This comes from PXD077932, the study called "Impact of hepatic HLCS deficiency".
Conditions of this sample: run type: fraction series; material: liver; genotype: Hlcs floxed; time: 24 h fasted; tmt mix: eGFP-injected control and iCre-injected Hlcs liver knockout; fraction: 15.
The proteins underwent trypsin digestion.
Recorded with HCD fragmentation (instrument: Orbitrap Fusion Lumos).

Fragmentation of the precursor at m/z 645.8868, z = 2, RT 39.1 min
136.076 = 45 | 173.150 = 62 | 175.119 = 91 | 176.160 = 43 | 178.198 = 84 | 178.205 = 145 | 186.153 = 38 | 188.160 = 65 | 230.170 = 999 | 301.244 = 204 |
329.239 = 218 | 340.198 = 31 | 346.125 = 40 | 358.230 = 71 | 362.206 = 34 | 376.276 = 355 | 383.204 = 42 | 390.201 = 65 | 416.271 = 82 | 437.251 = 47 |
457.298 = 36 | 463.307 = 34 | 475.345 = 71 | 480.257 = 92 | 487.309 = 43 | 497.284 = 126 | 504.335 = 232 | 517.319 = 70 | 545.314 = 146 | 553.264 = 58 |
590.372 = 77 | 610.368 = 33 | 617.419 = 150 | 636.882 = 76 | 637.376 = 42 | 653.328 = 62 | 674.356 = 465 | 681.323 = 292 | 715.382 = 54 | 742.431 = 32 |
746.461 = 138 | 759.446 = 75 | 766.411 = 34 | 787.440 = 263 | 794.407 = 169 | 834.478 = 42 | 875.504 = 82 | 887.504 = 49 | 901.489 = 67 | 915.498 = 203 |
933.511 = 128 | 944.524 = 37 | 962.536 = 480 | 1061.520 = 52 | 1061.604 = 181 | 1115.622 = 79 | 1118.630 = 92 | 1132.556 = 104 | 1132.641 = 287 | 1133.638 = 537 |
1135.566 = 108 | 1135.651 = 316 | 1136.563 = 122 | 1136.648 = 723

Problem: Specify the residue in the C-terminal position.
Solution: Lysine, i.e. K.

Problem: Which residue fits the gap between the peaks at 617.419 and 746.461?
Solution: Taking the difference yields 129.042, in agreement with glutamate (E), residue mass 129.043.

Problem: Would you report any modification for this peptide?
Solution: Yes, the following: a TMT 6/10/11-plex tag on the N-terminus and a TMT 6/10/11-plex tag on K7.

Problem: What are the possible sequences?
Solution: (tmt)-VSEEIQK(tmt)
Match probability: 0.99
Competing matches: n/a

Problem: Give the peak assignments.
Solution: 230.170 (whole tag), 962.536 (y6+), 674.356 (b4+), 376.276 (y1+), 787.440 (b5+), 504.335 (y2+), 329.239 (b1+), 301.244 (a1+), 915.498 (b6+), 617.419 (y3+), 545.314 (b3+), 746.461 (y4+), 416.271 (b2+), 875.504 (y5+), 636.882 (parent-H2O++), 759.446 (a5+), 517.319 (a3+), 887.504 (a6+), 487.309 (y2-NH3+), 637.376 (parent-NH3++), 346.125 (internal SEE), 944.524 (y6-H2O+)

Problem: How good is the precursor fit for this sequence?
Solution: Referenced to the computed m/z of 645.8871, the error is -0.5 ppm.

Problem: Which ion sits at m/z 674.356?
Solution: Ion b4+ is the peak at m/z 674.356: the first 4 residues (VSEE), charge 1+.

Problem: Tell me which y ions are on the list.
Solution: y1, y2, y3, y4, y5 and y6.